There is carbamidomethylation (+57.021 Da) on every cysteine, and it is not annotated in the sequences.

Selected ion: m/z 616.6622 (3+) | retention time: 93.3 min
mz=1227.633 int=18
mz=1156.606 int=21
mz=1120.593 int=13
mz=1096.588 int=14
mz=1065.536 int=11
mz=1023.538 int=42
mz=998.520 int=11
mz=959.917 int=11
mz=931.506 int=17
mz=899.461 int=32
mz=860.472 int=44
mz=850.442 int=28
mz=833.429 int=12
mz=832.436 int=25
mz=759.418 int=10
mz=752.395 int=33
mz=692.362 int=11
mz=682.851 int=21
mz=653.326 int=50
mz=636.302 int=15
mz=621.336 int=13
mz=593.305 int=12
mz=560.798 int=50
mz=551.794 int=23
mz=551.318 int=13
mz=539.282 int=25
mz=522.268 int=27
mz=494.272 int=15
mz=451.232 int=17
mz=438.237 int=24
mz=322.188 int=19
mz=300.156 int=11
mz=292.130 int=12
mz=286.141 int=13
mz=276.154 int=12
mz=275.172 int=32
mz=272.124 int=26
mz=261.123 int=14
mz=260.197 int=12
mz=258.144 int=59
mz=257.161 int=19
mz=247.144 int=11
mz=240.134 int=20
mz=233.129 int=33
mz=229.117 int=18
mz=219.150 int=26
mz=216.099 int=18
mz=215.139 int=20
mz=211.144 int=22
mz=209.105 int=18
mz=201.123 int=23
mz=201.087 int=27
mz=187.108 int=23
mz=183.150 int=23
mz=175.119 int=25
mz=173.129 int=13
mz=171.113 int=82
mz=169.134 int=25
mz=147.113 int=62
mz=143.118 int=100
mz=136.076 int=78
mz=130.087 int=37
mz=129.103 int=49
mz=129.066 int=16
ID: VAEALHAGTVFVNTYQK, 0.99
Modified residues: none; Formula: C84H130N22O25; Calculated monoisotopic mass: 1846.9577 Da; Error: +3.8 ppm; Share of listed intensity explained: 66%; Bonds covered: 13 of 16; Source protein: 10-formyltetrahydrofolate dehydrogenase (alh-3, G5ECV9); Location: 855-871; Protein's organism: Caenorhabditis elegans; Observed mass: 1846.965 Da
Ion assignments:
147.113: y1
275.172: y2
438.237: y3
539.282: y4
653.326: y5
752.395: y6
899.461: y7
998.520: y8
1156.606: y10
1227.633: y11
682.851: y12++
171.113: b2
300.156: b3
621.336: b6
850.442: b9
1096.588: b11
129.103: y1-H2O
130.087: y1-NH3
257.161: y2-H2O
258.144: y2-NH3
636.302: y5-NH3
832.436: b9-H2O
931.506: b10-H2O
143.118: a2
129.066: int(AG)
173.129: int(TV-CO)
201.087: int(AE)
201.123: int(TV)
209.105: int(HA)
216.099: int(NT)
219.150: int(VF-CO)
247.144: int(VF)
272.124: int(AEA)
292.130: int(YQ)
322.188: int(ALH)
451.232: int(EALH)
136.076: imm Y

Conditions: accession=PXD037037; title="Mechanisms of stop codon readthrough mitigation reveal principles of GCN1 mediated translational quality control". The study's record names Caenorhabditis elegans and Homo sapiens. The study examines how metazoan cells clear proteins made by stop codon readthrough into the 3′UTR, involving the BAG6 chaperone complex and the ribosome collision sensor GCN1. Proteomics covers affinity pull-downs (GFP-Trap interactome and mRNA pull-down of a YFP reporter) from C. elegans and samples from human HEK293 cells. The peptides come from proteins digested with trypsin. Tandem mass spectra were obtained on Q Exactive HF by means of HCD fragmentation.